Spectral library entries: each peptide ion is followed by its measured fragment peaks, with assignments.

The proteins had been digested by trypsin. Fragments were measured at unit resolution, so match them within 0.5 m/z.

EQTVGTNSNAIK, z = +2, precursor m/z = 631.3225
323.2   72
341.1   116 b3-H2O
394.2   110
412.2   70
422.2   164
440.2   243 b4-H2O
458.2   34 b4
459.2   36
497.3   39 b5-H2O
502.8   57 y10++
516.7   40
532.3   49 y5
580.3   37
598.3   64 b6-H2O
603.8   48
604.3   81
604.8   64
610.3   45
612.8   123
613.3   668
613.8   161
614.9   43
621.3   36
621.8   248
622.3   565 precursor-H2O++
622.8   114
646.4   131 y6
697.3   67
747.4   84 y7
784.3   70
786.4   48 y8-H2O
787.4   41
804.4   999 y8
805.4   63 y8 M+1
885.4   60
903.5   152 y9
984.5   68 b10-H2O
1004.5   183 y10
1032.5   47
1097.5   89 b11-H2O
ID confidence: 99%

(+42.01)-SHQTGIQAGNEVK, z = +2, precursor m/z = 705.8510
246.2   57 y2
249.1   66 b2-H2O
267.1   81 b2
395.2   220 b3
496.2   181 b4
526.8   70
546.3   167 y5
553.3   105 b5
583.3   94 b11++
617.3   219 y6
632.3   53 y12-H2O++
638.3   64 a6
641.3   352 y12++
652.3   51
652.8   85
666.3   266 b6
681.8   130
687.3   69
687.8   393
688.3   135
696.3   97
696.8   999 precursor-H2O++
697.3   571
697.8   57
728.4   110 y7-NH3
745.4   280 y7
752.4   51
794.4   202 b7
858.4   129 y8
865.4   177 b8
915.5   517 y9
935.4   70
1016.5   758 y10
1017.5   50 y10 M+1
1036.4   55 b10
1063.4   56
1127.5   121 y11-NH3
1144.6   258 y11
1165.5   240 b11
1264.5   156 b12
ID confidence: 99%